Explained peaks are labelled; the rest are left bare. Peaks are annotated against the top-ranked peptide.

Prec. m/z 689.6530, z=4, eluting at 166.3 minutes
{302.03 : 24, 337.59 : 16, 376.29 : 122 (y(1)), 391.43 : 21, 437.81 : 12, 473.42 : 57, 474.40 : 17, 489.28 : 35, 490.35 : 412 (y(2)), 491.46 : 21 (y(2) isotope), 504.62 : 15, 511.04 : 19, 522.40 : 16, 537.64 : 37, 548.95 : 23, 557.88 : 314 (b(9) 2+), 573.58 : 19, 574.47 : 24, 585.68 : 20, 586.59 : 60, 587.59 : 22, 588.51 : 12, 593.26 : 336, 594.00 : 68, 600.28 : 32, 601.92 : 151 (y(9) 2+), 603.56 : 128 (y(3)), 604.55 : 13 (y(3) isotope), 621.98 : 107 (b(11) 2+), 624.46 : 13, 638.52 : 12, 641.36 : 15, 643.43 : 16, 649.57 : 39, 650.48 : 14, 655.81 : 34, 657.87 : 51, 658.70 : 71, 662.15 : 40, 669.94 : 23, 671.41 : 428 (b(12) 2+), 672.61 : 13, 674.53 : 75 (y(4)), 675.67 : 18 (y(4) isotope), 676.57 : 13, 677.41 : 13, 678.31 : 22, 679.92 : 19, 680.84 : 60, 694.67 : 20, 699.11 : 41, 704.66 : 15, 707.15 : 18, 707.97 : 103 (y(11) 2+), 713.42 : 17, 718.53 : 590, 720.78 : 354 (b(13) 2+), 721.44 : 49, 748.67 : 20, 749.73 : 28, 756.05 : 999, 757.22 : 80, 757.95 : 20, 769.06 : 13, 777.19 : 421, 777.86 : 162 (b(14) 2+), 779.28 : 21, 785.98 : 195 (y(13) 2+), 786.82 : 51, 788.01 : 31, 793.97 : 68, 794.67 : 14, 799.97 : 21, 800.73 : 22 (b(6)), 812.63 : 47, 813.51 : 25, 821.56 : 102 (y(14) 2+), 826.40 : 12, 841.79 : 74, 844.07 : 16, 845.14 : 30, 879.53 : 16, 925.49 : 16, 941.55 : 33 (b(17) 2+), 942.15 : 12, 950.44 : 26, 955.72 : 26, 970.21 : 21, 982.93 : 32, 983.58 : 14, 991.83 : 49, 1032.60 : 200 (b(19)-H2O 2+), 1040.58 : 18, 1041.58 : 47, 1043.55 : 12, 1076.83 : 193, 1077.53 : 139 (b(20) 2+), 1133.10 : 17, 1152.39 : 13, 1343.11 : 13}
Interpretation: [TMT6plex]-TVGVTIDQAAGVVLEQATVALNK[TMT6plex]
Match confidence: 99%
Modifications: a TMT 6/10/11-plex tag on the N-terminus and a TMT 6/10/11-plex tag on K23; Molecular formula: C116[13C]8H213N29[15N]2O38; Calculated mass: 2754.5897 Da; Precursor error: -2.5 ppm; Explained intensity: 40%; Source protein: Atlastin 3 (ATL3, A0A671UIP9); Protein's organism: Sparus aurata; Precursor neutral mass: 2754.583 Da

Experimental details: The material is from Sparus aurata. Protease used: trypsin. Ions fragmented via CID. Fragment m/z values are accurate only to about 0.5.